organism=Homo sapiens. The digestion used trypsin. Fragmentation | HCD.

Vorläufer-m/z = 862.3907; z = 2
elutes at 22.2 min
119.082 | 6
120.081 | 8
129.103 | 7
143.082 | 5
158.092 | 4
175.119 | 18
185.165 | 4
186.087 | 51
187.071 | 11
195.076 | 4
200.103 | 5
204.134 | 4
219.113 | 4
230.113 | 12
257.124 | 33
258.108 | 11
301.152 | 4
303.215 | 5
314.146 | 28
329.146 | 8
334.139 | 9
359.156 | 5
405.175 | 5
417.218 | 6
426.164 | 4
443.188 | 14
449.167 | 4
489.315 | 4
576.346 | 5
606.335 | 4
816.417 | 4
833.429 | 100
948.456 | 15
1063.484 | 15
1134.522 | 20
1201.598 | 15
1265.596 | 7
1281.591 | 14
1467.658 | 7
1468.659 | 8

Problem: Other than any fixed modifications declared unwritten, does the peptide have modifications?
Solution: Yes, the peptide is modified: carbamylation on the N-terminus and carbamidomethylation on C11.

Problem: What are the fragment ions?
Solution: y1 +R (175.119), y2 +K (303.215), y4 +SV (489.315), y5 +S (576.346), y7 +PC(cam) (833.429), y8 +D (948.456), y9 +D (1063.484), y10 +A (1134.522), y11 +F (1281.591), y13 +GE (1467.658), b2 +(carb)-AA (186.087), b3 +A (257.124), b4 +G (314.146), b5 +E (443.188), a2 (158.092), int. AA (143.082), int. GE (187.071), int. AAG (200.103), int. FA (219.113), int. AGE (258.108), int. AAGE (329.146), int. GEF (334.139), int. AGEF (405.175), int. FADD (449.167), imm(F) (120.081), y13 iso1 (1468.659)

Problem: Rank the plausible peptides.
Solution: (carb)-AAAGEFADDPC(cam)SSVKR (0.99)

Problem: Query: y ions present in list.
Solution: y1, y2, y4, y5, y7, y8, y9, y10, y11 and y13.